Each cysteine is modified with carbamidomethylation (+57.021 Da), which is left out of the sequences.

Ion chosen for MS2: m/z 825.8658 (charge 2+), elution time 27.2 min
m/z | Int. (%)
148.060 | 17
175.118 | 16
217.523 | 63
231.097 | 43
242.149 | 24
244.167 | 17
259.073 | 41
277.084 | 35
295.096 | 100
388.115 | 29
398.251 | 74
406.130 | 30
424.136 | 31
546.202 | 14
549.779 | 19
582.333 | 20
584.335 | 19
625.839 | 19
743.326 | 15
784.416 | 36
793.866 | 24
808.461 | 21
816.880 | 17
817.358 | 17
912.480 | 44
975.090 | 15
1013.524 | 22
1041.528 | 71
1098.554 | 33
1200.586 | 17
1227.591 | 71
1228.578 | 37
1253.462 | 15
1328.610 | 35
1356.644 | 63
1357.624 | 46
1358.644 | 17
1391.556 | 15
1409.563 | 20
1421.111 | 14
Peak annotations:
| m/z | ion |
|---|---|
| 148.060 | y1 |
| 231.097 | y2-CH4SO |
| 242.149 | b2 |
| 277.084 | y2-H2O |
| 295.096 | y2 |
| 398.251 | b3 |
| 406.130 | y3-H2O |
| 424.136 | y3 |
| 546.202 | y5-CH4SO |
| 549.779 | b10 2+ |
| 582.333 | b5 |
| 743.326 | b13-H2O 2+ |
| 784.416 | b7 |
| 793.866 | precursor-CH4SO 2+ |
| 817.358 | precursor-NH3 2+ |
| 912.480 | b8 |
| 1041.528 | b9 |
| 1098.554 | b10 |
| 1227.591 | b11 |
| 1253.462 | y11 |
| 1356.644 | b12 |
| 1391.556 | y12-H2O |
| 1409.563 | y12 |
Peptide call: IQRPSTTQEGEEM[Oxidation]E
Chance of being right: 0.99
Could also be: none found
Formula: C65H107N19O29S; Theoretical neutral mass: 1649.7203 Da; Explained intensity: 65%; Bonds covered: 10 of 13; Organism: Mus musculus; Observed mass: 1649.717 Da; Cleavage: one end was not made by the enzyme

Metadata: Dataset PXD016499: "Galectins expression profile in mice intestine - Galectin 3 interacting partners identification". In terms of species, the sample is from Mus musculus. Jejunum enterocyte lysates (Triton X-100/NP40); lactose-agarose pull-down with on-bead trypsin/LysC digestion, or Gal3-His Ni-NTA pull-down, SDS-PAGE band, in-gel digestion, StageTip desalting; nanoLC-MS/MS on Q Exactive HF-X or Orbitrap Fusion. Sample conditions: strain: C57BL/6; material: jejunum enterocytes. The digest was prepared with trypsin. Fragmentation | HCD.